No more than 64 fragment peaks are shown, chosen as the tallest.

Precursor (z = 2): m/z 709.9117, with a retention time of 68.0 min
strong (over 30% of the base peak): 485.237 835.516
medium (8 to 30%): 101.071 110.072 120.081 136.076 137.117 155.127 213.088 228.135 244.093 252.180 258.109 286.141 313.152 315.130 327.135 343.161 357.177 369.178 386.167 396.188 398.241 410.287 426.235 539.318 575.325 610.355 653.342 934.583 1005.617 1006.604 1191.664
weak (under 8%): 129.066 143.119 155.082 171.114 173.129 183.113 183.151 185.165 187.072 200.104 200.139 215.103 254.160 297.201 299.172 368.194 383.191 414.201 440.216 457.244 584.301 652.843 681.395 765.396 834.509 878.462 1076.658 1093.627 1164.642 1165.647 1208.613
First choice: GAVDAAVPTNIIAAK[+8.0142]
Conf.: very strong
Other contenders: none
Modified residues: a heavy SILAC label on K15 | Matched intensity: 60% | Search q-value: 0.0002 | From protein: V-type proton ATPase subunit H (ATP6V1H, Q9UI12) | Protein's organism: Homo sapiens
Ion assignments:
155.127 → y1+ +K[+8.0142]
297.201 → y3+ +AA
410.287 → y4+ +I
835.516 → y8+
934.583 → y9+ +V
1005.617 → y10+ +A
1076.658 → y11+ +A
681.395 → y14++ +AVD
129.066 → b2+ +GA
228.135 → b3+ +V
343.161 → b4+ +D
414.201 → b5+ +A
485.237 → b6+ +A
584.301 → b7+ +V
137.117 → y1-H2O+
396.188 → b5-H2O+
101.071 → a2+
200.139 → a3+
457.244 → a6+
143.119 → int(AV-CO)
171.114 → int(AV)
187.072 → int(DA)
215.103 → int(VD)
258.109 → int(DAA)
286.141 → int(AVD)
313.152 → int(PTN)
357.177 → int(AVDA)
426.235 → int(PTNI)
539.318 → int(PTNII)
610.355 → int(PTNIIA)

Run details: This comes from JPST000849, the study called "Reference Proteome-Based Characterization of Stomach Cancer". Sample origin: Homo sapiens. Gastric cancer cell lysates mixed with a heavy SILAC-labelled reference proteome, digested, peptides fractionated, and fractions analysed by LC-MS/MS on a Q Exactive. Experimental condition: strain: SNU-16; material: cells; health: stomach cancer; fraction: fraction 6. The digesting enzyme was trypsin. Measured on Q Exactive (HCD).